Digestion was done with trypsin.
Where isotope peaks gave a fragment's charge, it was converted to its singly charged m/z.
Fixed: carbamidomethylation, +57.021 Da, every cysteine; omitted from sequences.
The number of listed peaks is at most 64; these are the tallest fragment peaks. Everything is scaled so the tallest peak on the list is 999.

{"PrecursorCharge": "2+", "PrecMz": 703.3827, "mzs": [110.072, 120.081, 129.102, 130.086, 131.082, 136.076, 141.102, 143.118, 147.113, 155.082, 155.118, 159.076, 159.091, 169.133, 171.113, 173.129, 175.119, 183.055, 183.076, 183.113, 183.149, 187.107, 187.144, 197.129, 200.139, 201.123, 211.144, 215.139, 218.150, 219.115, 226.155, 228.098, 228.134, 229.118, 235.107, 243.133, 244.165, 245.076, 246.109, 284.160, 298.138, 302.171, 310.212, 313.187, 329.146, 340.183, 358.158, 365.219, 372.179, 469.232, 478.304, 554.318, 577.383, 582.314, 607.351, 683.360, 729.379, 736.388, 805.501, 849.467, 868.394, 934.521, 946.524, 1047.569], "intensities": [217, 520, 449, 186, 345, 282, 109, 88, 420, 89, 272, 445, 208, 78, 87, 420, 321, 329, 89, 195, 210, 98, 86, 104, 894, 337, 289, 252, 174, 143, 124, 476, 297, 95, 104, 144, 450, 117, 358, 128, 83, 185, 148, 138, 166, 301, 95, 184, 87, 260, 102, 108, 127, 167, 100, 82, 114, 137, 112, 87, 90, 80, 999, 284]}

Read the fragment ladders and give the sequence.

Precursor m/z 703.3827, charge 2+, neutral mass 1404.751 Da.

Series: y; read from: C-terminus; start: water plus a proton (19.018):
y1 147.113: +128.095 = K
y2 218.150: +71.037 = A
y3 365.219: +147.069 = F
y4 478.304: +113.085 = L/I
y5 607.351: +129.047 = E
y6 736.388: +129.037 = E
y7 849.467: +113.079 = L/I
y8 946.524: +97.057 = P
y9 1047.569: +101.045 = T
Intact peptide (MH+) less the final y ion: 358.19 = a stretch that the mass alone does not identify

With a proton (1.007) as the starting point, the b ladder from the N-terminus reads:
b2 159.076: +158.069 = possibly A + S, or G + T
b3 246.109: +87.033 = S

Across the two ladders, b 246.109 to the complement of y 1047.569: 113.09 = L/I

From these steps alone: <gap 158.069>SLTPLEELFAK. L = Leu or Ile.

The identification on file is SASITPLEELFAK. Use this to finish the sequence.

Gap 158.069 -> SA (158.069)
Peptide mass: 1404.750 Da (calculated).

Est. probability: 0.99
Labelled peaks:
ion	m/z
F immonium	120.081
y(1)-18	129.102
y(1)-17	130.086
a(2)	131.082
y(1)	147.113
b(2)	159.076
y(2)-18	200.139
y(2)-17	201.123
y(2)	218.150
b(3)-18	228.098
b(3)	246.109
internal-SIT-18	284.160
internal-SIT	302.171
y(3)	365.219
internal-LEE	372.179
internal-PLEE	469.232
y(4)	478.304
internal-PLEEL	582.314
y(5)	607.351
internal-PLEELF	729.379
y(6)	736.388
y(7)	849.467
y(8)	946.524
y(9)	1047.569